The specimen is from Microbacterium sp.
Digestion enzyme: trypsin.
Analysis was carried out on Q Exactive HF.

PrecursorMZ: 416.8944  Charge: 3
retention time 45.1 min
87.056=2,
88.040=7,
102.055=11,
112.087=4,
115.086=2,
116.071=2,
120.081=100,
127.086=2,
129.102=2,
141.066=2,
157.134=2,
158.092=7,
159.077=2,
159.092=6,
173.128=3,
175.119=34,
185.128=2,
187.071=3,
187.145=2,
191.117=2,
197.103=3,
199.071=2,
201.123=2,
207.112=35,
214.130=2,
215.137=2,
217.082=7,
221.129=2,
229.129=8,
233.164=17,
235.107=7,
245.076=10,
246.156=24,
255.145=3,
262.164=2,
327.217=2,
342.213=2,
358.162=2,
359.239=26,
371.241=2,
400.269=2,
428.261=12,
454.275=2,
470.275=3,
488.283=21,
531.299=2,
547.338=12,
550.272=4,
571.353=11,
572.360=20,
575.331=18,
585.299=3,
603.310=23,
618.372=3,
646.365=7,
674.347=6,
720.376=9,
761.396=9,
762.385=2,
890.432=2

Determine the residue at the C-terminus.
Arginine, symbol R.

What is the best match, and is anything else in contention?
GRLTFADELAR
Reliability: very strong

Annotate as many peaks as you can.
88.040 D immonium
102.055 E immonium
112.087 R-NH3 immonium
120.081 F immonium
157.134 int. LA-CO
158.092 y1-NH3
159.077 int. AD-CO
175.119 y1
185.128 int. LA
187.071 int. AD
187.145 int. LT-CO
197.103 b2-NH3
214.130 b2
215.137 int. LT
217.082 int. DE-CO
229.129 y2-NH3
245.076 int. DE
246.156 y2
327.217 b3
342.213 y3-NH3
358.162 int. DEL
359.239 y3
371.241 int. RLT
400.269 a4
428.261 b4
470.275 y4-H2O
488.283 y4
547.338 a5
575.331 b5
585.299 y5-H2O
603.310 y5
618.372 a6
646.365 b6
674.347 y6
761.396 b7
890.432 b8

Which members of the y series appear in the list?
y1, y2, y3, y4, y5 and y6.

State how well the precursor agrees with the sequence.
Against the calculated m/z of 416.8947, the error is -0.7 ppm.